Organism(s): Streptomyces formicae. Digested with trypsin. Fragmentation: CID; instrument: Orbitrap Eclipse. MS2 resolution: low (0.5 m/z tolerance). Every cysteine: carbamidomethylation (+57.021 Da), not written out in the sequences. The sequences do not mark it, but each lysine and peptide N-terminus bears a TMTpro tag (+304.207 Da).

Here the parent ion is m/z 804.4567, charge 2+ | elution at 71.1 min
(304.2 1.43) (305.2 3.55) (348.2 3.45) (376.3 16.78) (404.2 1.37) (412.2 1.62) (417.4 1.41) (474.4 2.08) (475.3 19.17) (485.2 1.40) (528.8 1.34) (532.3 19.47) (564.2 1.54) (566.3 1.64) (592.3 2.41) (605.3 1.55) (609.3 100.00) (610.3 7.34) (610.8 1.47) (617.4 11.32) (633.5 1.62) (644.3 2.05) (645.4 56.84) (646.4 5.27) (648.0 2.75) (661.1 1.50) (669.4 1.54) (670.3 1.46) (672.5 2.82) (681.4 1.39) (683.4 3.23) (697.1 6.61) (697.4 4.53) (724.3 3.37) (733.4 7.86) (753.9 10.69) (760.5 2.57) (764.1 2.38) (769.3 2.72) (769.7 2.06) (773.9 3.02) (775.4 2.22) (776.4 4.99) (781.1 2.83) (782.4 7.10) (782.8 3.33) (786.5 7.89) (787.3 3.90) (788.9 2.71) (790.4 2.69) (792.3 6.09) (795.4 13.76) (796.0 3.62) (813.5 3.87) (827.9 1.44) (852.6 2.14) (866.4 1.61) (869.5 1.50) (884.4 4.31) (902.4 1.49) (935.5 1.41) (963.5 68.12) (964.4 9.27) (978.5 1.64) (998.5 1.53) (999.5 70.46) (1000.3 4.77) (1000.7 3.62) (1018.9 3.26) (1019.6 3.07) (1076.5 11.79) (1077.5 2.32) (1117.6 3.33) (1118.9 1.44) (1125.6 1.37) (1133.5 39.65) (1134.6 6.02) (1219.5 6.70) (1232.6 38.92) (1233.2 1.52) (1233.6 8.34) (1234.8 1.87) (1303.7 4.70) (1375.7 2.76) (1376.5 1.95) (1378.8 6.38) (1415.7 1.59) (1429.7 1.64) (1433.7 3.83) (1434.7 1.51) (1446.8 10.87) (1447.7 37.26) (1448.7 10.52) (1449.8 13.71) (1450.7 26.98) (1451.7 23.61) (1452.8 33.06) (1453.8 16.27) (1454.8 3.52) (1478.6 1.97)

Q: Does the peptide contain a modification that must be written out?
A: No.

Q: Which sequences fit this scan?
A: AVGLPAADGYTLR
Reliability: 99%
Other possibilities: none

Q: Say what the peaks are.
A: 348.2 a1, 376.3 b1, 475.3 b2, 532.3 b3, 592.3 y5-NH3, 609.3 y5, 610.3 y5 13C, 617.4 a4, 645.4 b4, 646.4 b4 13C, 724.3 y6, 795.4 y7, 813.5 b6, 884.4 b7, 963.5 y9, 964.4 y9 13C, 999.5 b8, 1076.5 y10, 1077.5 y10 13C, 1133.5 y11, 1134.6 y11 13C, 1219.5 b10, 1232.6 y12, 1433.7 b12, 1434.7 b12 13C

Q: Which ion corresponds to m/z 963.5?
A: The identity of the m/z 963.5 peak is y9: the last 9 residues (PAADGYTLR), charge 1+.

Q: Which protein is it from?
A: Alpha-galactosidase (KY5_0888, A0A291Q335), residues 386 to 398.

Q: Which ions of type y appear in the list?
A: y5, y6, y7, y9, y10, y11 and y12.

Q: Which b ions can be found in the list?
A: b1, b2, b3, b4, b6, b7, b8, b10 and b12.